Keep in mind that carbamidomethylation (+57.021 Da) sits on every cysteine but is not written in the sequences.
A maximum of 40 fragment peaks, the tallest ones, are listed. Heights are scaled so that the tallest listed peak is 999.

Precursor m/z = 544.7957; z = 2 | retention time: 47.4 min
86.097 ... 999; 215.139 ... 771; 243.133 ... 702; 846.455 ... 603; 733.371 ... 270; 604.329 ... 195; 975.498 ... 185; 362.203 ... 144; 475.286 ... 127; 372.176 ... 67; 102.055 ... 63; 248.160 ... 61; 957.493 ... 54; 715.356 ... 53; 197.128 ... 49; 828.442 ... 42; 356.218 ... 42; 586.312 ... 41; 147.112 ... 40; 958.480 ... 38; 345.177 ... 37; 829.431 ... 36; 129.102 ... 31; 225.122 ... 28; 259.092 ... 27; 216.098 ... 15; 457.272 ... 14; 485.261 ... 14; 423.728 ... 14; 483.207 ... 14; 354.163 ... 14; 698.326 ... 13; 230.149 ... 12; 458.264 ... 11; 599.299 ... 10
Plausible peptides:
- IELEELNTK (99%)
Mods: none | Chemical formula: C47H81N11O18 | Theoretical neutral mass: 1087.5761 Da | Precursor error: +0.7 ppm | Intensity explained: 98% | Bonds covered: 8 of 8 | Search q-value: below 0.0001 | Neutral mass: 1087.577 Da
Peak annotations: [(147.112, "y(1)"), (248.160, "y(2)"), (362.203, "y(3)"), (475.286, "y(4)"), (604.329, "y(5)"), (733.371, "y(6)"), (846.455, "y(7)"), (423.728, "y(7)^2"), (975.498, "y(8)"), (243.133, "b(2)"), (356.218, "b(3)"), (485.261, "b(4)"), (129.102, "y(1)-18"), (230.149, "y(2)-18"), (345.177, "y(3)-17"), (457.272, "y(4)-18"), (458.264, "y(4)-17"), (586.312, "y(5)-18"), (715.356, "y(6)-18"), (828.442, "y(7)-18"), (829.431, "y(7)-17"), (957.493, "y(8)-18"), (958.480, "y(8)-17"), (225.122, "b(2)-18"), (215.139, "a(2)"), (216.098, "internal NT"), (259.092, "internal EE"), (354.163, "internal ELE-18"), (372.176, "internal ELE"), (86.097, "immonium L/I"), (102.055, "immonium E")]

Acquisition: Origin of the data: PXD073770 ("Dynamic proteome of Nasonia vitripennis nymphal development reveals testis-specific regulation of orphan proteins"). Species of origin: Nasonia vitripennis. Peptides were produced with trypsin as the protease. Spectra from Q Exactive HF.